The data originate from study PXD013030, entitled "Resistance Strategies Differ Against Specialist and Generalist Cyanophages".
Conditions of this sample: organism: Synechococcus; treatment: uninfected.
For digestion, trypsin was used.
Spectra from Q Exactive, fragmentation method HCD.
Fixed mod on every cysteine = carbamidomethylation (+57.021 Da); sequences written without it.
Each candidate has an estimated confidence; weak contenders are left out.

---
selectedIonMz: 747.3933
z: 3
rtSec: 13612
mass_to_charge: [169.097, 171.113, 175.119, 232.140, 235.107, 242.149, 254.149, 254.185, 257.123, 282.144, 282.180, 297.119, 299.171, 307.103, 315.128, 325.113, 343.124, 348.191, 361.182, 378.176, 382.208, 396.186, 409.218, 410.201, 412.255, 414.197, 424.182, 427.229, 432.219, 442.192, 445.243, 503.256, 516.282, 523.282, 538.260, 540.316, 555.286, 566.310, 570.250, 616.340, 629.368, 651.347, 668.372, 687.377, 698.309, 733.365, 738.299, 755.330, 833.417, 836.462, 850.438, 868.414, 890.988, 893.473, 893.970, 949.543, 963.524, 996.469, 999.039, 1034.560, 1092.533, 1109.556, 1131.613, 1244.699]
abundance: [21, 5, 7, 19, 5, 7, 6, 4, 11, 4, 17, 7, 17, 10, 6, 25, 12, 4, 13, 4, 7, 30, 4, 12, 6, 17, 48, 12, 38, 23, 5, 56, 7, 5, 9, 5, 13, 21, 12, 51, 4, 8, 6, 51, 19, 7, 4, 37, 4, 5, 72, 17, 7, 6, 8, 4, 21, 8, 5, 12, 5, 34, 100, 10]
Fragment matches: internal-PA (169.097) | internal-GL (171.113) | y1 (175.119) | y2 (232.140) | internal-YA (235.107) | internal-LQ (242.149) | internal-QQ (257.123) | internal-LPA (282.180) | internal-QGL (299.171) | a4 (315.128) | b4-H2O (325.113) | b4 (343.124) | internal-AIY (348.191) | y3 (361.182) | internal-GLQL (412.255) | a5 (414.197) | b5-H2O (424.182) | internal-QQGL (427.229) | y4 (432.219) | b5 (442.192) | internal-PAIY (445.243) | y5 (503.256) | internal-PAIYA (516.282) | y11++ (566.310) | b6 (570.250) | y6 (616.340) | internal-PAIYAL (629.368) | y7 (687.377) | b7 (698.309) | b8-NH3 (738.299) | b8 (755.330) | y8-NH3 (833.417) | y8 (850.438) | b9 (868.414) | y17-H2O++ (890.988) | y9 (963.524) | b10 (996.469) | y10 (1034.560) | b11-NH3 (1092.533) | b11 (1109.556) | y11 (1131.613) | y12 (1244.699)
Sequence: (pyro)-QGSSVQQGLQLPAIYALAAEGR (0.99)
Modifications: cyclisation to pyroglutamate on the N-terminus
Elemental formula: C98H158N28O32
Precursor mass error: -0.7 ppm
Explained intensity: 84%
Bonds covered: 18 of 21
Precursor neutral mass: 2239.158 Da
Residues the ladder does not order: Q1-S4